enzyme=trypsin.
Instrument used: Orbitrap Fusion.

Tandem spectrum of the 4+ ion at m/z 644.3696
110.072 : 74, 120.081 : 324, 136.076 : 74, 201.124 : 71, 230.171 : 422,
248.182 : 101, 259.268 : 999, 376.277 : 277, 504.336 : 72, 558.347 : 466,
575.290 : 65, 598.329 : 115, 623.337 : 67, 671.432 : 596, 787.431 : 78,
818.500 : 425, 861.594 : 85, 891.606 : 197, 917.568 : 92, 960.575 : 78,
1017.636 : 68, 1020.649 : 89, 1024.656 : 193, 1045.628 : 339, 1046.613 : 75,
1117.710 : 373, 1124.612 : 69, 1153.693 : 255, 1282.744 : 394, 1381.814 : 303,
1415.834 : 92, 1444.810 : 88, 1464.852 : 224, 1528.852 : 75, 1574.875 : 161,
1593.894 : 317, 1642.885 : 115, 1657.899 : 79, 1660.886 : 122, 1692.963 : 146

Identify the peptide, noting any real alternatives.
#1 (+229.16)-VTQLFVEM(+15.99)VEEYK(+229.16)QK(+229.16) 0.95
#2 (+229.16)-VTQLFVQM(+15.99)VEEYK(+229.16)QK(+229.16) isolated at M+1 0.05
More than one peptide fits the precursor and some of the fragments.

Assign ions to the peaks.
imm(F) at 120.081 | imm(Y) at 136.076 | intact tag at 230.171 | y1 at 376.277 | y2 at 504.336 | b3 at 558.347 | b4 at 671.432 | b5 at 818.500 | y3 at 861.594 | b6 at 917.568 | y4 at 1024.656 | b7 at 1046.613 | y5 at 1153.693 | y6 at 1282.744 | y7 at 1381.814 | y8-CH4SO at 1464.852 | y8 at 1528.852 | y9-CH4SO at 1593.894 | y9 at 1657.899 | y10-CH4SO at 1692.963

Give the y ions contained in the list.
y1, y2, y3, y4, y5, y6, y7, y8 and y9.